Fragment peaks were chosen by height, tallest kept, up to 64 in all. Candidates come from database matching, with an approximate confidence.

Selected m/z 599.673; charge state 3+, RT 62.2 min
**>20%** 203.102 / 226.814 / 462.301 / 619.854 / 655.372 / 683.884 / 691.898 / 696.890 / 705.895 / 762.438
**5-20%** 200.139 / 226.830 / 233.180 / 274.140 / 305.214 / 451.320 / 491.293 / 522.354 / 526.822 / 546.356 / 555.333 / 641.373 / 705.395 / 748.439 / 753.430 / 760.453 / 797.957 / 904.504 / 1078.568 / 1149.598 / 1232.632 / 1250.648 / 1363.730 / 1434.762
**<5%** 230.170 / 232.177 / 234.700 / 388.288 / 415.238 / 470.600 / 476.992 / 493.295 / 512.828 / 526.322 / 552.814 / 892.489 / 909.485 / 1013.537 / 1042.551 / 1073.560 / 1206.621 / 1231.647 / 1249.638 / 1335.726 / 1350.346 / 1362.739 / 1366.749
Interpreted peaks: y2 +PS (203.10), y3 +A (274.14), b1 +(+304.21)-W (491.29), b2^2+ +K(+304.21) (462.30), b3^2+ +E (526.82), b4^2+ +G (555.33), b5^2+ +E (619.85), b6^2+ +A (655.37), b7^2+ +T (705.90), b8^2+ +L (762.44), b9^2+ +A (797.96), b7-H2O^2+ (696.89), b8-H2O^2+ (753.43), cleaved tag (305.21)
Interpretation: (+304.21)-WK(+304.21)EGEATLAPS
Posterior probability: 99%
Mods: a TMTpro tag on the N-terminus and a TMTpro tag on K2
Monoisotopic mass: 1795.9965 Da
Explained intensity: 64%
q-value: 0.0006
Neutral mass: 1795.997 Da
Cleavage: one end was not made by the enzyme

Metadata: Digestion enzyme: trypsin. Tandem mass spectra were obtained on Orbitrap Fusion Lumos.